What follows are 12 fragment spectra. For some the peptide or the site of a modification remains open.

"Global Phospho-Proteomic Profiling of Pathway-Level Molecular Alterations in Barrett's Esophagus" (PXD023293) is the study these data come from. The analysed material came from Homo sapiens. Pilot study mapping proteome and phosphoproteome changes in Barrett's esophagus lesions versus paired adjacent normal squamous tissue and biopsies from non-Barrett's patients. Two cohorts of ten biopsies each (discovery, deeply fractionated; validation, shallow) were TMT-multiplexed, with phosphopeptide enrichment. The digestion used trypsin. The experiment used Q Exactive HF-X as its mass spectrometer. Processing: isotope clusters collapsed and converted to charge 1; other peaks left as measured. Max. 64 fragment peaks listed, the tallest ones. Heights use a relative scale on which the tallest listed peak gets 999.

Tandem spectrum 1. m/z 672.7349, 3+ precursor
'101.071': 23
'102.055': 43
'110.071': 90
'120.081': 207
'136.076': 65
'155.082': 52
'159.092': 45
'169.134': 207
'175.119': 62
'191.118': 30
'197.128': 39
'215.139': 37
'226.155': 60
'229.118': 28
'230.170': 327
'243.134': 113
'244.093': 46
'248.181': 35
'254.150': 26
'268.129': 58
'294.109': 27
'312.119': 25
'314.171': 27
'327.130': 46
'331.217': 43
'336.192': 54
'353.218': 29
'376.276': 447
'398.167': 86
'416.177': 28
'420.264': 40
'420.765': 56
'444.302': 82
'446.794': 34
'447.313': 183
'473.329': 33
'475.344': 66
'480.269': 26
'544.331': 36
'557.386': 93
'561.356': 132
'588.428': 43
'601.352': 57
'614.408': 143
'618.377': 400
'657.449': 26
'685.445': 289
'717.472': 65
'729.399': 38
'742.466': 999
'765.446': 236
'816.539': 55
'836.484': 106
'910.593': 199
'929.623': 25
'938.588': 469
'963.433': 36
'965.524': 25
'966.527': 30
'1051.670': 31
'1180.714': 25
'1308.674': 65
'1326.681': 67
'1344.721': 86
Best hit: [+229.1629]-TILGAGPVLEAFGNAK[+229.1629] - 99%
PTMs: a TMT 6/10/11-plex tag on the N-terminus and a TMT 6/10/11-plex tag on K16; Calculated mass: 2015.1821 Da; Cleavages seen: 14 of 15; Source protein: Unconventional myosin-IXb (MYO9B, Q13459); Residues: 271-286; Taxon: Homo sapiens
Labelled peaks: 102.055 imm. E | 120.081 imm. F | 155.082 internal GP | 169.134 internal PV-CO | 197.128 internal PV | 215.139 internal LE-CO | 230.170 whole tag | 243.134 internal LE | 254.150 internal GPV | 314.171 internal LEA | 331.217 b1 | 376.276 y1 | 444.302 b2 | 447.313 y2 | 544.331 y3-NH3 | 557.386 b3 | 561.356 y3 | 601.352 y4-NH3 | 614.408 b4 | 618.377 y4 | 657.449 a5 | 685.445 b5 | 742.466 b6 | 765.446 y5 | 836.484 y6 | 910.593 a8 | 938.588 b8 | 965.524 y7 | 966.527 y7 isotope | 1051.670 b9 | 1180.714 b10

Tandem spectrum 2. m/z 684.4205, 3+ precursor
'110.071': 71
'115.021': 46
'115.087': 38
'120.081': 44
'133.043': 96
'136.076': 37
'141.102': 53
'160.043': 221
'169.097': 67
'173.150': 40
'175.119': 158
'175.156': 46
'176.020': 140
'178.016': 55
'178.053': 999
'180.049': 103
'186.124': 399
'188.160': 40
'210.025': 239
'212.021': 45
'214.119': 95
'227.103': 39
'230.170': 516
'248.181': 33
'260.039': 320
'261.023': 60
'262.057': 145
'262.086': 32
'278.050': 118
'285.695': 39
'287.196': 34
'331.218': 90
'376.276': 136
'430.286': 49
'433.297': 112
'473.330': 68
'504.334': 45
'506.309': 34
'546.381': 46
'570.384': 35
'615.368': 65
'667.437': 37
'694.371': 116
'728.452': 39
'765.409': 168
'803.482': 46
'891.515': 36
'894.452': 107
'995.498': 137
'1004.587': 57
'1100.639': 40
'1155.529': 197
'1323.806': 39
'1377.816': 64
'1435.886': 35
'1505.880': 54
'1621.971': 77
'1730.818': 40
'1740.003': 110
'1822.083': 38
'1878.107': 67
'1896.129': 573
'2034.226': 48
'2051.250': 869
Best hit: [+229.1629]-TVGQLYK[+229.1629]EQLGK[+229.1629] - 90%
PTMs: a TMT 6/10/11-plex tag on the N-terminus, a TMT 6/10/11-plex tag on K7 and a TMT 6/10/11-plex tag on K12; Calculated mass: 2050.2395 Da; Cleavages seen: 10 of 11; Source protein: Myosin-11 (MYH11, P35749); Residues: 652-663; Taxon: Homo sapiens
Labelled peaks: 136.076 imm. Y | 230.170 whole tag | 331.218 b1 | 376.276 y1 | 430.286 b2 | 433.297 y2 | 546.381 y3 | 615.368 b4 | 728.452 b5 | 803.482 y5 | 891.515 b6 | 1323.806 y7 | 1377.816 b8 | 1505.880 b9 | 1621.971 y10 | 2051.250 prec

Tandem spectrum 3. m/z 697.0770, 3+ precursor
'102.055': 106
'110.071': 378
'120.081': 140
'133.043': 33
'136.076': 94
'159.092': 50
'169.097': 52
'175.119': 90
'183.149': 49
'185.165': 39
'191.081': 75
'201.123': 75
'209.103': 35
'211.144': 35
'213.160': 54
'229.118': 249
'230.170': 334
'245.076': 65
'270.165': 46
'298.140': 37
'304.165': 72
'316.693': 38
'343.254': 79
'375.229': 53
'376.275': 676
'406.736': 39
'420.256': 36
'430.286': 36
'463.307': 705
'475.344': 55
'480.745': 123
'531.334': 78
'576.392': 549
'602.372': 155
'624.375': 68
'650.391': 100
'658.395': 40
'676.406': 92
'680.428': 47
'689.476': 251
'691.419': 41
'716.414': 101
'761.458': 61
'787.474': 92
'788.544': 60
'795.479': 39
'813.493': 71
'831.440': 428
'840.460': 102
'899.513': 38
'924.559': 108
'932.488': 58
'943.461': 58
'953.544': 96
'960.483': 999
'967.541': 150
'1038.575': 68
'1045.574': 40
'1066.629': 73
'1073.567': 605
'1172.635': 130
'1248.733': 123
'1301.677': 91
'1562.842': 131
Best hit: [+229.1629]-LSTANDEIVEVLLSK[+229.1629] - 99%
PTMs: a TMT 6/10/11-plex tag on the N-terminus and a TMT 6/10/11-plex tag on K15; Calculated mass: 2088.2084 Da; Cleavages seen: 14 of 14; Source protein: Regulator of MON1-CCZ1 complex (RMC1, Q96DM3); Residues: 558-572; Taxon: Homo sapiens
Labelled peaks: 102.055 imm. E | 185.165 internal IV-CO | 201.123 internal LS | 213.160 internal IV | 229.118 internal VE | 230.170 whole tag | 245.076 internal DE | 343.254 b1 | 376.275 y1 | 430.286 b2 | 463.307 y2 | 531.334 b3 | 576.392 y3 | 602.372 b4 | 689.476 y4 | 716.414 b5 | 788.544 y5 | 831.440 b6 | 932.488 a7 | 943.461 b7-NH3 | 960.483 b7 | 1045.574 a8 | 1073.567 b8 | 1172.635 b9 | 1301.677 b10

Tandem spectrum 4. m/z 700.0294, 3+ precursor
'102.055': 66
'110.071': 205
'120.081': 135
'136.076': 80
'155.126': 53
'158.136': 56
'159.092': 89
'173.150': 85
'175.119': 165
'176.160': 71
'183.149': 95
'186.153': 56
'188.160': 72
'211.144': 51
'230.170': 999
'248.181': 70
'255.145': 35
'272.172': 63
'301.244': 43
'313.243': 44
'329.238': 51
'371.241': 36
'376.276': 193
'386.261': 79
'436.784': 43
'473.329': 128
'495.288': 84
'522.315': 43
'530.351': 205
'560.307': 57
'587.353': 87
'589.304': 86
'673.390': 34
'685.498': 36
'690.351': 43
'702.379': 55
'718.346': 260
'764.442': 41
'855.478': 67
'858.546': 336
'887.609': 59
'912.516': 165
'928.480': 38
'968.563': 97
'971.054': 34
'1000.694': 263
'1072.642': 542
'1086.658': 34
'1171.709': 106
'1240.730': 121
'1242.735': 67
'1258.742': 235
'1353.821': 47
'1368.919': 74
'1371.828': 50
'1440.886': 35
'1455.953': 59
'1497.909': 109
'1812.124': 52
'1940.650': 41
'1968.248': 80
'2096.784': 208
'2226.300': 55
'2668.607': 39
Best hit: [+229.1629]-TEEEPLEEPLDEALVR - 90%
PTMs: a TMT 6/10/11-plex tag on the N-terminus; Calculated mass: 2097.0680 Da; Cleavages seen: 7 of 15; Source protein: Ubiquitin-like modifier-activating enzyme 7 (UBA7, P41226); Residues: 332-347; Taxon: Homo sapiens
Labelled peaks: 102.055 imm. E | 175.119 y1 | 230.170 whole tag | 587.353 y5 | 589.304 b3 | 690.351 a4 | 702.379 y6 | 718.346 b4 | 912.516 y8 | 928.480 b6

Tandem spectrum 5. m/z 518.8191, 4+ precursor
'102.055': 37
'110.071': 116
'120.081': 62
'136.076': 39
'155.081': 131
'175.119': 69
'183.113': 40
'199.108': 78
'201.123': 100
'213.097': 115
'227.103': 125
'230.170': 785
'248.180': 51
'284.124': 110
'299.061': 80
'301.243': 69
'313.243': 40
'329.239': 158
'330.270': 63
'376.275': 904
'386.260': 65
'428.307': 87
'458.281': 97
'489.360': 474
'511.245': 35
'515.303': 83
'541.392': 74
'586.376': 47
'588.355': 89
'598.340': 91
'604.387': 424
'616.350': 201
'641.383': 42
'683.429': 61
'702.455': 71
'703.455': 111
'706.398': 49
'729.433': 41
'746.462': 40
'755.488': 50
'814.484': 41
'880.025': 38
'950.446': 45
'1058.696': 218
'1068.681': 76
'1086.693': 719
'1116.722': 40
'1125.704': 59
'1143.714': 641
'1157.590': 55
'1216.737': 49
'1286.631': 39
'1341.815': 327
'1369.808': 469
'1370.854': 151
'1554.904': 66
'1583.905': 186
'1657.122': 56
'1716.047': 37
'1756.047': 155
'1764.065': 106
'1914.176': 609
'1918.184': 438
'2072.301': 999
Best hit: [+229.1629]-VEGTLK[+229.1629]GPEVDLK[+229.1629] - 99%
PTMs: a TMT 6/10/11-plex tag on the N-terminus, a TMT 6/10/11-plex tag on K6 and a TMT 6/10/11-plex tag on K13; Calculated mass: 2071.2497 Da; Cleavages seen: 11 of 12; Source protein: Neuroblast differentiation-associated protein AHNAK (AHNAK, Q09666); Residues: 4874-4886; Taxon: Homo sapiens
Labelled peaks: 102.055 imm. E | 155.081 internal GP | 199.108 internal PE-CO | 227.103 internal PE | 230.170 whole tag | 284.124 internal GPE | 301.243 a1 | 329.239 b1 | 376.275 y1 | 458.281 b2 | 489.360 y2 | 515.303 b3 | 586.376 y3-H2O | 588.355 a4 | 598.340 b4-H2O | 604.387 y3 | 616.350 b4 | 641.383 internal K[+229.1629]GPE | 703.455 y4 | 729.433 b5 | 814.484 y5-H2O | 1058.696 a6 | 1068.681 b6-H2O | 1086.693 b6 | 1125.704 b7-H2O | 1143.714 b7 | 1341.815 a9 | 1369.808 b9 | 1583.905 b11

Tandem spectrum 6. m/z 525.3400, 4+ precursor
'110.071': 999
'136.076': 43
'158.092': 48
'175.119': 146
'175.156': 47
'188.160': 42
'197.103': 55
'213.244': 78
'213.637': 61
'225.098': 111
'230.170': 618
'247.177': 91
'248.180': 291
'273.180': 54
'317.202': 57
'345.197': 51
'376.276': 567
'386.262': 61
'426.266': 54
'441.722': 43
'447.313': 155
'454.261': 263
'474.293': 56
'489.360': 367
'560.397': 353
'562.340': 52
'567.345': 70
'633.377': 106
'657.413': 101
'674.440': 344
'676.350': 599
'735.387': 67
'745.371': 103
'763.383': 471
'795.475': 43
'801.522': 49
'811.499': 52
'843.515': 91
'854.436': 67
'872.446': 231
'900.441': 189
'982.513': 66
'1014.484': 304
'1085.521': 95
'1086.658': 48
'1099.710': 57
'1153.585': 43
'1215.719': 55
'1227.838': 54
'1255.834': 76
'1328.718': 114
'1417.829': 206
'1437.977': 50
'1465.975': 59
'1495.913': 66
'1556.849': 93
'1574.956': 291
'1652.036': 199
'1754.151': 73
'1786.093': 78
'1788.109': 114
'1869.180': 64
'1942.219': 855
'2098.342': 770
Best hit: [+229.1629]-DVK[+229.1629]PK[+229.1629]PIADAK[+229.1629] - 90%
PTMs: a TMT 6/10/11-plex tag on the N-terminus, a TMT 6/10/11-plex tag on K3, a TMT 6/10/11-plex tag on K5 and a TMT 6/10/11-plex tag on K11; Calculated mass: 2097.3333 Da; Cleavages seen: 7 of 10; Source protein: Microtubule-associated protein 4 (MAP4, P27816); Residues: 770-780; Taxon: Homo sapiens
Labelled peaks: 230.170 whole tag | 317.202 a1 | 345.197 b1 | 376.276 y1 | 447.313 y2 | 562.340 y3 | 633.377 y4 | 801.522 b3 | 843.515 y6 | 1227.838 a5 | 1255.834 b5 | 1437.977 a7 | 1465.975 b7 | 1652.036 b9 | 1754.151 y10 | 2098.342 prec

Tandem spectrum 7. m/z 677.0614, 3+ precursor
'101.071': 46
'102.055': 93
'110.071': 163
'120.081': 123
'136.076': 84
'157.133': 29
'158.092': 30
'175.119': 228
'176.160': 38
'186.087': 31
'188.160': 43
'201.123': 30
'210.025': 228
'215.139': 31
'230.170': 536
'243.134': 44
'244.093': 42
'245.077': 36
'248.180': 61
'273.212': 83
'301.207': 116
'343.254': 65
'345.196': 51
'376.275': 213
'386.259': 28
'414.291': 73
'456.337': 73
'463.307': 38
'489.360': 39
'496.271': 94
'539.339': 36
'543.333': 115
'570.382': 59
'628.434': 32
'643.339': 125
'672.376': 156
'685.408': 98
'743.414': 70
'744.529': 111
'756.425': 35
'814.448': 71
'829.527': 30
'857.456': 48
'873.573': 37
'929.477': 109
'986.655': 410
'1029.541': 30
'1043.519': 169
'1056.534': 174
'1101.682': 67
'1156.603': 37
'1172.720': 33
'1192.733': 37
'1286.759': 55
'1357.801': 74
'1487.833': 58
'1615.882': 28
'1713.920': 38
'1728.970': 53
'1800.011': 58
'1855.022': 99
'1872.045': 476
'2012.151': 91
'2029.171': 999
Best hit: [+229.1629]-ALEEANADLEVK[+229.1629]IR - 99%
PTMs: a TMT 6/10/11-plex tag on the N-terminus and a TMT 6/10/11-plex tag on K12; Calculated mass: 2028.1621 Da; Cleavages seen: 11 of 13
Labelled peaks: 102.055 imm. E | 158.092 y1-NH3 | 175.119 y1 | 230.170 whole tag | 273.212 a1 | 301.207 b1 | 414.291 b2 | 543.333 b3 | 628.434 y3-NH3 | 672.376 b4 | 743.414 b5 | 744.529 y4 | 857.456 b6 | 873.573 y5 | 986.655 y6 | 1043.519 b8 | 1101.682 y7 | 1156.603 b9 | 1172.720 y8 | 1286.759 y9 | 1357.801 y10 | 1615.882 y12 | 1728.970 y13 | 2029.171 prec

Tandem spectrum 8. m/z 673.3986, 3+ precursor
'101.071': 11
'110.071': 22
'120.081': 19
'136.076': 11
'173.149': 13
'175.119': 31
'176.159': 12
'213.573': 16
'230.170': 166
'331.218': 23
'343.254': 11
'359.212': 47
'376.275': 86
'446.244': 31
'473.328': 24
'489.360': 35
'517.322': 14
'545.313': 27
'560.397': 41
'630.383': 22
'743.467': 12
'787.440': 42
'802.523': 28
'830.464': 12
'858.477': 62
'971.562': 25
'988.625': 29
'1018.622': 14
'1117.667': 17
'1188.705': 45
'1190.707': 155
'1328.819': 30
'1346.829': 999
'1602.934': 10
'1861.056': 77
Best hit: [+229.1629]-WTLLQEQGTK[+229.1629]TVR - 90%
PTMs: a TMT 6/10/11-plex tag on the N-terminus and a TMT 6/10/11-plex tag on K10; Calculated mass: 2017.1726 Da; Cleavages seen: 5 of 12
Labelled peaks: 101.071 imm. Q | 175.119 y1 | 230.170 whole tag | 630.383 b3 | 743.467 b4 | 1018.622 y7 | 1602.934 y12

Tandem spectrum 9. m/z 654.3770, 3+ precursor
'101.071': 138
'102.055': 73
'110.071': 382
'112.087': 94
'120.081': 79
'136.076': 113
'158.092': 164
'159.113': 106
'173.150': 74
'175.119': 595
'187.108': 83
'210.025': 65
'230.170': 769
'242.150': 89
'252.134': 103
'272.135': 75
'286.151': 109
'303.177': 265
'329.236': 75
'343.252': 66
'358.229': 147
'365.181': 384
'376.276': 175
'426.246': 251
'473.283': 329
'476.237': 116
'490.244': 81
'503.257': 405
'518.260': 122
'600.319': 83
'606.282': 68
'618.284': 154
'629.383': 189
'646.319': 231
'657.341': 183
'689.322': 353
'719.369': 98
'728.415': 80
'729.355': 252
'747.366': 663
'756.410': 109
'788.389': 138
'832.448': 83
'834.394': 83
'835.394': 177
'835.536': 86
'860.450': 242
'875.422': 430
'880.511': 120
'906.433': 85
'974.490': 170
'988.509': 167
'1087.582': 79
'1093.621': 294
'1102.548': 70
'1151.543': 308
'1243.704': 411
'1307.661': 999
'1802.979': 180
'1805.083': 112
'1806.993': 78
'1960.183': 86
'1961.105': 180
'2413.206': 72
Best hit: [+229.1629]-QK[+229.1629]VHC[+57.0215]LNTLFSR - 60%; alternatively [+229.1629]-SADVSPTTEGVK[+229.1629]RR - 10%
Labelled peaks, assuming the first: 101.071 imm. Q | 110.071 imm. H | 112.087 imm. R-NH3 | 120.081 imm. F | 158.092 y1-NH3 | 175.119 y1 | 230.170 whole tag | 303.177 y5-H2O++ | 358.229 b1 | 719.369 y6-H2O | 1093.621 b5-H2O | 1961.105 prec

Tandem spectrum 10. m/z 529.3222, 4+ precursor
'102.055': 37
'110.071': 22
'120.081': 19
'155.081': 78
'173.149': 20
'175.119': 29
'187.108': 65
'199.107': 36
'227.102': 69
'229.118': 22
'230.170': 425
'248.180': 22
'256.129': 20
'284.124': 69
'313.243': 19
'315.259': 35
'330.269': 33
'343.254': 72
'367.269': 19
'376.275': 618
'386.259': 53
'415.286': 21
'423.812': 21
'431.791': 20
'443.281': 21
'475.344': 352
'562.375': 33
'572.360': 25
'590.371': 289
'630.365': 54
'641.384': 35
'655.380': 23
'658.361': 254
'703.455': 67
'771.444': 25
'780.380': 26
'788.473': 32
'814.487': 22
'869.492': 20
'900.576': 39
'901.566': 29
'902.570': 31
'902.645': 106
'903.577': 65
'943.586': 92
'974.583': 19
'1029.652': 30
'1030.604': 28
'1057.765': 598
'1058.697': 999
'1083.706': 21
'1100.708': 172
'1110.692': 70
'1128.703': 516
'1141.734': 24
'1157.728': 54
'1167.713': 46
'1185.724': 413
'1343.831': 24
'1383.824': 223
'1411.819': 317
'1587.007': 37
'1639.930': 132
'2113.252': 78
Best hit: [+229.1629]-LEGELK[+229.1629]GPELDVK[+229.1629] - 99%
PTMs: a TMT 6/10/11-plex tag on the N-terminus, a TMT 6/10/11-plex tag on K6 and a TMT 6/10/11-plex tag on K13; Calculated mass: 2113.2603 Da; Cleavages seen: 9 of 12; Source protein: Neuroblast differentiation-associated protein AHNAK (AHNAK, Q09666); Residues: 2337-2349; Taxon: Homo sapiens
Labelled peaks: 102.055 imm. E | 155.081 internal GP | 199.107 internal PE-CO | 227.102 internal PE | 229.118 internal LD | 230.170 whole tag | 284.124 internal GPE | 315.259 a1 | 343.254 b1 | 376.275 y1 | 415.286 internal K[+229.1629]G | 475.344 y2 | 572.360 y3-H2O | 590.371 y3 | 630.365 a4 | 641.384 internal K[+229.1629]GPE | 658.361 b4 | 703.455 y4 | 771.444 b5 | 814.487 y5-H2O | 1100.708 a6 | 1110.692 b6-H2O | 1128.703 b6 | 1157.728 a7 | 1167.713 b7-H2O | 1185.724 b7 | 1343.831 y8 | 1383.824 a9 | 1411.819 b9 | 1639.930 b11

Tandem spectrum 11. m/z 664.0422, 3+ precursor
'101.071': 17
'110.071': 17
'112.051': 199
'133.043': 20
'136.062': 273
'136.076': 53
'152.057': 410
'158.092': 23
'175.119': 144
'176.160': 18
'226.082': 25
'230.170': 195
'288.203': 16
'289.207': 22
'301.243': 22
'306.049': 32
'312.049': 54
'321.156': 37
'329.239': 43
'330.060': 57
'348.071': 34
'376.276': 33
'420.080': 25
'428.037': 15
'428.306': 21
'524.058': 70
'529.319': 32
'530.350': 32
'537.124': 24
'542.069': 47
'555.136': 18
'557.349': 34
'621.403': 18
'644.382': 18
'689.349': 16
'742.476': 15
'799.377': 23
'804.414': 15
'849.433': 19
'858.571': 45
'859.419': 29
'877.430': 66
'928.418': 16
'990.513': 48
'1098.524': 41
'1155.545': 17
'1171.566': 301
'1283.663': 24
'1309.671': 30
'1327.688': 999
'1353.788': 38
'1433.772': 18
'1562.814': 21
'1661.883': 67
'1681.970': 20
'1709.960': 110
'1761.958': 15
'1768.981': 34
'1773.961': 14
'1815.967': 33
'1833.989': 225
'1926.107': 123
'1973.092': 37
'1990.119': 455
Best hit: [+229.1629]-VVESC[+57.0215]QAEVNK[+229.1629]LR - 90%
PTMs: a TMT 6/10/11-plex tag on the N-terminus, carbamidomethylation on C5 and a TMT 6/10/11-plex tag on K11; Calculated mass: 1989.1083 Da; Cleavages seen: 8 of 12; Source protein: BRISC complex subunit Abraxas 2 (ABRAXAS2, Q15018); Residues: 233-245; Taxon: Homo sapiens
Labelled peaks: 101.071 imm. Q | 133.043 imm. C(cam) | 158.092 y1-NH3 | 175.119 y1 | 230.170 whole tag | 288.203 y2 | 301.243 a1 | 329.239 b1 | 428.306 b2 | 557.349 b3 | 644.382 b4 | 742.476 y4-NH3 | 804.414 b5 | 858.571 y5 | 1433.772 y10 | 1562.814 y11 | 1661.883 y12 | 1990.119 prec

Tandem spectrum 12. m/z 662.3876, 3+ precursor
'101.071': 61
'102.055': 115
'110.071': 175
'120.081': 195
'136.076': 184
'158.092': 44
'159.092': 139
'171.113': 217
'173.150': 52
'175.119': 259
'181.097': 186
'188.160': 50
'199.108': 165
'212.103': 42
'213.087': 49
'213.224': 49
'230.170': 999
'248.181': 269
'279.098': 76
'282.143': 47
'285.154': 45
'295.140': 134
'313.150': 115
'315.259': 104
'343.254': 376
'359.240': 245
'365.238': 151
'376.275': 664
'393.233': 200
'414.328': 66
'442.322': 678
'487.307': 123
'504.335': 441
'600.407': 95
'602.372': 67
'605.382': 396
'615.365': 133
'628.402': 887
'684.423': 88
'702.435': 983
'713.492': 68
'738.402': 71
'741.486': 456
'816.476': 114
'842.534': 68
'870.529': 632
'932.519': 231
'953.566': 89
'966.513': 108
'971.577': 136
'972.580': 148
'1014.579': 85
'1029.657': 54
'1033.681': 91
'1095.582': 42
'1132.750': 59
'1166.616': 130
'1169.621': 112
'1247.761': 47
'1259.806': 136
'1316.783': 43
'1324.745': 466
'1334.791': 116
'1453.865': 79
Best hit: [+229.1629]-LVWIETPTNPTQK[+229.1629] - 99%
PTMs: a TMT 6/10/11-plex tag on the N-terminus and a TMT 6/10/11-plex tag on K13; Calculated mass: 1984.1399 Da; Cleavages seen: 11 of 12; Source protein: Cystathionine gamma-lyase (CTH, P32929); Residues: 153-165; Taxon: Homo sapiens
Labelled peaks: 101.071 imm. Q | 102.055 imm. E | 159.092 imm. W | 171.113 internal TP-CO | 181.097 internal TP-H2O | 199.108 internal TP | 212.103 internal NP | 230.170 whole tag | 295.140 internal PTN-H2O | 313.150 internal PTN | 315.259 a1 | 343.254 b1 | 376.275 y1 | 414.328 a2 | 442.322 b2 | 487.307 y2-NH3 | 504.335 y2 | 600.407 a3 | 605.382 y3 | 628.402 b3 | 684.423 y4-H2O | 702.435 y4 | 713.492 a4 | 741.486 b4 | 816.476 y5 | 842.534 a5 | 870.529 b5 | 953.566 b6-H2O | 971.577 b6 | 972.580 b6 isotope | 1014.579 y7